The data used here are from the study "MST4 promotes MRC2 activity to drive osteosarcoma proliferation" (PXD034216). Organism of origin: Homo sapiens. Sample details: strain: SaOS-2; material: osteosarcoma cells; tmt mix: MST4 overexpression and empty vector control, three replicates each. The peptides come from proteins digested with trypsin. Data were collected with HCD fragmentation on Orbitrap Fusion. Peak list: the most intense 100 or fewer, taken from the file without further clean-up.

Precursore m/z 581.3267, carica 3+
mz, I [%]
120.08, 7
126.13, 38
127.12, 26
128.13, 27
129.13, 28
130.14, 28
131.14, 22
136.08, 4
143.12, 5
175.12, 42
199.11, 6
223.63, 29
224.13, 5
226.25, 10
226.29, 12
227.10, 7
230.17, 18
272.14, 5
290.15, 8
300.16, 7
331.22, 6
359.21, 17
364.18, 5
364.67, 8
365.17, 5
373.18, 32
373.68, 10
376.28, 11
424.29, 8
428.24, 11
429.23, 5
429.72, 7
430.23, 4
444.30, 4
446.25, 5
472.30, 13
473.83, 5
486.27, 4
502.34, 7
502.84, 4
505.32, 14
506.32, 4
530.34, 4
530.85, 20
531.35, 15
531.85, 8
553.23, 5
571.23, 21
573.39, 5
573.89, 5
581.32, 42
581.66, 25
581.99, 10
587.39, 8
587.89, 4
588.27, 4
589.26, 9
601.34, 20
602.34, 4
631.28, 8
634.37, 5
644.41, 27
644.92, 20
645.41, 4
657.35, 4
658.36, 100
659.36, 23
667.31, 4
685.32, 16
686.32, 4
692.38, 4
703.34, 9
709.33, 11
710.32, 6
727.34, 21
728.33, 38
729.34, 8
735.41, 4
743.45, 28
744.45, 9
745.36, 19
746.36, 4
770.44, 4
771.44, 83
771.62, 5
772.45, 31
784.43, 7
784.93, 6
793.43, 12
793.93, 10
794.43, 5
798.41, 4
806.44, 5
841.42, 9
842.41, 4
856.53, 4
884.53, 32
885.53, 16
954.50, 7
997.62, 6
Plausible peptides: {"[TMT6plex]-ELEGILLPSDRDR": "very high, 99%"}
Calculated monoisotopic mass: 1740.9573 Da; Mass error: +0.6 ppm; Explained intensity: 72%; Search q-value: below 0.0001
Labelled peaks: reporter (126.13), reporter (127.12), reporter (128.13), reporter (129.13), reporter (130.14), reporter (131.14), y1 (175.12), y3^2 (223.63), y3^2 isotope (224.13), whole tag (230.17), y2-H2O (272.14), y2 (290.15), int. LEG (300.16), a1 (331.22), b1 (359.21), y6-H2O^2 (364.18), y6-NH3^2 (364.67), y6-NH3^2 isotope (365.17), y6^2 (373.18), y6^2 isotope (373.68), y3-H2O (428.24), y7^2 (429.72), y7^2 isotope (430.23), a2 (444.30), y3 (446.25), b2 (472.30), y8^2 (486.27), p^3 (581.32), p^3 isotope (581.66), p^3 2nd isotope (581.99), b3 (601.34), b3 isotope (602.34), y5-NH3 (631.28), b4 (658.36), b4 isotope (659.36), y12^2 (692.38), y6-H2O (727.34), y6-NH3 (728.33), y6-NH3 isotope (729.34), a5 (743.45), a5 isotope (744.45), y6 (745.36), y6 isotope (746.36), b5 (771.44), b5 isotope (772.45), b12^2 (784.43), b12^2 isotope (784.93), y7-NH3 (841.42), a6 (856.53), b6 (884.53), b6 isotope (885.53), y8-NH3 (954.50), b7 (997.62)